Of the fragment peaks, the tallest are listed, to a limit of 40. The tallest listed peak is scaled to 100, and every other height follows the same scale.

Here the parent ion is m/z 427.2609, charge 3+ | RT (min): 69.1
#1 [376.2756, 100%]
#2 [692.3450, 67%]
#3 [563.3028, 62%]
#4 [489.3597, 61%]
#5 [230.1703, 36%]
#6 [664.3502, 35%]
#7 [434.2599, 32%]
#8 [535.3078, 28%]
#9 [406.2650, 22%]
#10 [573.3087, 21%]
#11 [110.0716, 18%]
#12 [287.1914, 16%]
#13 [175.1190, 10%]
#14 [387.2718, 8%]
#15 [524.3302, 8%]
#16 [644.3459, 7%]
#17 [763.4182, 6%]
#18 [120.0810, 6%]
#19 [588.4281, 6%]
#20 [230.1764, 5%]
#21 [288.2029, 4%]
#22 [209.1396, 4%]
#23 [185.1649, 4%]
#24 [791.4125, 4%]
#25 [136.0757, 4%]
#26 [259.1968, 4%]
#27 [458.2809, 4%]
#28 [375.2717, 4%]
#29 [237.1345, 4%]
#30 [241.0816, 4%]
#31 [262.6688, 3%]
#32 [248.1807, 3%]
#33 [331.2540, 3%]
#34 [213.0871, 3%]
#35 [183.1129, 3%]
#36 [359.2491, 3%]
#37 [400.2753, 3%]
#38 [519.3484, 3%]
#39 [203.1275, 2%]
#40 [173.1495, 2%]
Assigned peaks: y1 at 376.2756, y2 at 489.3597, y3 at 588.4281, b1 at 287.1914, b2 at 434.2599, b3 at 563.3028, b4 at 692.3450, b5 at 791.4125, y1-NH3 at 359.2491, a1 at 259.1968, a2 at 406.2650, a3 at 535.3078, a4 at 664.3502, a5 at 763.4182, F immonium at 120.0810, cleaved tag at 230.1703
Proposed peptides:
1. (+229.16)-GFEEVIK(+229.16), confident
Monoisotopic mass: 1278.7589 Da
Mass error: +1.5 ppm
Intensity explained: 79%
Bond coverage: 6 of 6
Source protein: Mitochondrial import receptor subunit TOM70 (TOMM70, O94826)
Residues: 464-470
Measured neutral mass: 1278.761 Da
Order not shown by the fragments: none

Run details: Origin (species): Homo sapiens. Sample details: run type: fraction series; material: cells; fraction: 4. Digestion: trypsin. Mass spectrometer Q Exactive HF, fragmentation HCD.